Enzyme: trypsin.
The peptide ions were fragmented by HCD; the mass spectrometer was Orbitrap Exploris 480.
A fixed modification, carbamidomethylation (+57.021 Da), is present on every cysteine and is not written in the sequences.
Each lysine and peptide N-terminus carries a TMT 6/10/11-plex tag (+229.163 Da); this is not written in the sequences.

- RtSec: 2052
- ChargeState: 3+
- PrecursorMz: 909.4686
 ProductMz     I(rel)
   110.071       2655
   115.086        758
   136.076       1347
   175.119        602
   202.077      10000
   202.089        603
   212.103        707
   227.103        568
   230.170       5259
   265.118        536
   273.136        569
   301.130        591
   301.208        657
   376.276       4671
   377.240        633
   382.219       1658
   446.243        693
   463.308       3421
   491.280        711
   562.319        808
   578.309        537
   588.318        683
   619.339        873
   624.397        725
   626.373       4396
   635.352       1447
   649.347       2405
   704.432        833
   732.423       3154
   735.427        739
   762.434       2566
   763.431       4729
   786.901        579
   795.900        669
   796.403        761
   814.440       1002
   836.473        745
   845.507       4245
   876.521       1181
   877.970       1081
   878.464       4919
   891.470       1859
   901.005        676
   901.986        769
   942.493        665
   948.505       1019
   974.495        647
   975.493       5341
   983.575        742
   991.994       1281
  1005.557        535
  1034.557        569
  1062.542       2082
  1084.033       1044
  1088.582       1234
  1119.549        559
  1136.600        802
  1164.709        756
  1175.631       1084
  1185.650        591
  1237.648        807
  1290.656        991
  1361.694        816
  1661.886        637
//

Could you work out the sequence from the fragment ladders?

Taking the precursor at m/z 909.4686 with its charge of 3+, we get a neutral mass of 2725.384 Da.

Take water plus a proton (19.018) as the start and read the y series from the C-terminus:
y1 376.276: +357.258 = K(+229.16)
y2 463.308: +87.032 = S
y3 626.373: +163.065 = Y
y4 763.431: +137.058 = H
y5 876.521: +113.090 = L/I
y6 1005.557: +129.036 = E
y7 1136.600: +131.043 = M
y8 1237.648: +101.048 = T
The whole peptide (MH+) lies 1488.74 above the last y ion, matching a stretch that the mass alone does not identify

b series | from N-terminus | start H+ (1.007):
b1 301.208: +300.201 = A with the terminal +229.16
b3 578.309: +277.101 = a gap that may be N + Y (this step gives no order)
b4 649.347: +71.038 = A
b5 762.434: +113.087 = L/I
b6 891.470: +129.036 = E
b7 948.505: +57.035 = G
b8 1062.542: +114.037 = N
b9 1175.631: +113.089 = L/I
b10 1290.656: +115.025 = D
b11 1361.694: +71.038 = A

b 1361.694 plus y 1237.648 differs from the neutral mass plus two protons by 128.06 = Q

Partial sequence: A<gap 277.101>ALEGNLDAQTMELHYSK. Read L as L or I.

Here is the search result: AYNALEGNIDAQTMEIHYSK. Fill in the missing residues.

YN weighs 277.106, for the gap of 277.101.
Total: 2725.379 Da calculated, 2725.384 Da from the precursor.

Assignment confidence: 99%
Peak identities: immonium H 110.071 | immonium Y 136.076 | whole tag 230.170 | int(HY-28) 273.136 | int(HY) 301.130 | b1 301.208 | y1 376.276 | y4^2+ 382.219 | y2 463.308 | b3 578.309 | y3 626.373 | b4 649.347 | b5 762.434 | y4 763.431 | y5 876.521 | b6 891.470 | b7 948.505 | y6 1005.557 | b8 1062.542 | y7 1136.600 | b9 1175.631 | y8 1237.648 | b10 1290.656 | b11 1361.694